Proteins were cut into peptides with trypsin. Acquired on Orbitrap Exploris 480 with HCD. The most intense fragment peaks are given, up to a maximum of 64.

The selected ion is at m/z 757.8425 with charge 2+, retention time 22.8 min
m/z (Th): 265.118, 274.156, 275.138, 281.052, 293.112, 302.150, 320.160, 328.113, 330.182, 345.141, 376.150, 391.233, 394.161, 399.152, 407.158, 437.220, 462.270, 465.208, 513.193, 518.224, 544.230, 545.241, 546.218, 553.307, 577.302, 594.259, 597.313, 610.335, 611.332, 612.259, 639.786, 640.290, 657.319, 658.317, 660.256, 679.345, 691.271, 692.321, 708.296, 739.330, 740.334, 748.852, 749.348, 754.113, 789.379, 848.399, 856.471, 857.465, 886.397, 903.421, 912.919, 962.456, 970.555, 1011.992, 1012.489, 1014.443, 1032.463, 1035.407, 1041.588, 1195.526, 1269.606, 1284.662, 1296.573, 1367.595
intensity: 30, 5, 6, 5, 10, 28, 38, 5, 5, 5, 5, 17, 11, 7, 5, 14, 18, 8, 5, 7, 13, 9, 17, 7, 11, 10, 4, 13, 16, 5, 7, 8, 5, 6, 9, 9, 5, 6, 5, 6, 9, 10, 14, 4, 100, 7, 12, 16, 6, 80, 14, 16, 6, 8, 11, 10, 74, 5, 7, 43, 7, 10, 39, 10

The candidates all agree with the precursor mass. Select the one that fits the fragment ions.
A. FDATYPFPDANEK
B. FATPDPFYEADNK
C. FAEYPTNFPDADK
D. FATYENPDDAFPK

D; FATYENPDDAFPK. Matched b and y ions stand at 1 for A, 6 for B, 3 for C and 10 for D.

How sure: almost certain, 99%
Peak assignments: internal TY at 265.12; internal YE at 293.11; b3-H2O at 302.15; b3 at 320.16; internal PDD at 328.11; internal TYE-H2O at 376.15; y3 at 391.23; internal TYE at 394.16; internal PDDA at 399.15; internal YEN at 407.16; y4 at 462.27; b4-H2O at 465.21; internal PDDAF at 546.22; y5 at 577.30; b5-H2O at 594.26; y11-H2O^2 at 639.79; y11-H2O^2+i at 640.29; y6 at 692.32; b6-H2O at 708.30; y7 at 789.38; y8-NH3 at 886.40; y8 at 903.42; y9-H2O at 1014.44; y9 at 1032.46; b9-H2O at 1035.41; y10 at 1195.53; y11 at 1296.57